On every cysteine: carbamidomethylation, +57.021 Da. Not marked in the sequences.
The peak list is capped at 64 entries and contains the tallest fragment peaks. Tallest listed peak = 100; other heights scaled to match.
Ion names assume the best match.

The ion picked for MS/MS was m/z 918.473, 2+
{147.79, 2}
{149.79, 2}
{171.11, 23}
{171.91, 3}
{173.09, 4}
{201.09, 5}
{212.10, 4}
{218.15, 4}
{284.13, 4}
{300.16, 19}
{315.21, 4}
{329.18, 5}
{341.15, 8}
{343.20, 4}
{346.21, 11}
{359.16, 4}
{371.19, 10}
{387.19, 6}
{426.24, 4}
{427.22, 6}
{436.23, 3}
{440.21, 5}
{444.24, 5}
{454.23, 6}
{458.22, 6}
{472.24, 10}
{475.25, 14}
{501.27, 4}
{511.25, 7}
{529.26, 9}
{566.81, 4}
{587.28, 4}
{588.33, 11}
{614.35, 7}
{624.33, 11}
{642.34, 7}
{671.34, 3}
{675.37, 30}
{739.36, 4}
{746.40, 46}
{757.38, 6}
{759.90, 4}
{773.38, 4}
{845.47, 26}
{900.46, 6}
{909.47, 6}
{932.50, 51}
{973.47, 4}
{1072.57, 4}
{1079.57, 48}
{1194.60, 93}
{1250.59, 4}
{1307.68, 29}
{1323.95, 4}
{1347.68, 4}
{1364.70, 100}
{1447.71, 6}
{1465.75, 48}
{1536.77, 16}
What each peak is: y2 +AK at 218.15; y3 +Q at 346.21; y4 +E at 475.25; y5 +L at 588.33; y6 +S at 675.37; y7 +A at 746.40; y8 +V at 845.47; y9 +S at 932.50; y10 +F at 1079.57; y11 +D at 1194.60; y12 +L at 1307.68; y13 +G at 1364.70; y14 +T at 1465.75; b2 +GL at 171.11; b3 +E at 300.16; b4 +A at 371.19; b5 +T at 472.24; b6 +G at 529.26; b7 +L at 642.34; b8 +D at 757.38; y3-NH3 at 329.18; y4-NH3 at 458.22; y13-NH3 at 1347.68; y15-H2O++ at 759.90; b5-H2O at 454.23; b6-H2O at 511.25; b7-H2O at 624.33; b8-H2O at 739.36; b10-H2O at 973.47; a4 at 343.20; a5 at 444.24; a6 at 501.27; a7 at 614.35; p-H2O++ at 909.47; internal-AT at 173.09; internal-EA at 201.09; internal-EATG at 359.16; internal-TGLD at 387.19
ID: GLEATGLDFSVASLEQAK
Confidence in the match: 0.99
Modified residues: none
Monoisotopic mass: 1834.9313 Da
Backbone bonds with an ion: 15 of 17
Source protein: Ubiquinone biosynthesis O-methyltransferase (ubiG2, A0A0D8FUY8)
Species: Ferrimicrobium acidiphilum
Neutral mass: 1834.931 Da
Residues the ladder does not order: G1-L2, A17-K18

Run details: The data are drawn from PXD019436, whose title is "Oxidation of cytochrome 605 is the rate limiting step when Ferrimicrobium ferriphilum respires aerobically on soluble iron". Organism: Ferrimicrobium acidiphilum DSM 19497. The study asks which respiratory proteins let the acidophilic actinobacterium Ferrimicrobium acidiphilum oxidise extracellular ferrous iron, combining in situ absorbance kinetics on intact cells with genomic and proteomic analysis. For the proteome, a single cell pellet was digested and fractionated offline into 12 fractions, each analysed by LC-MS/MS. Conditions of this sample: strain: DSM 19497; material: cells. For digestion, trypsin was used. Tandem mass spectra were obtained on Orbitrap Fusion by means of HCD fragmentation.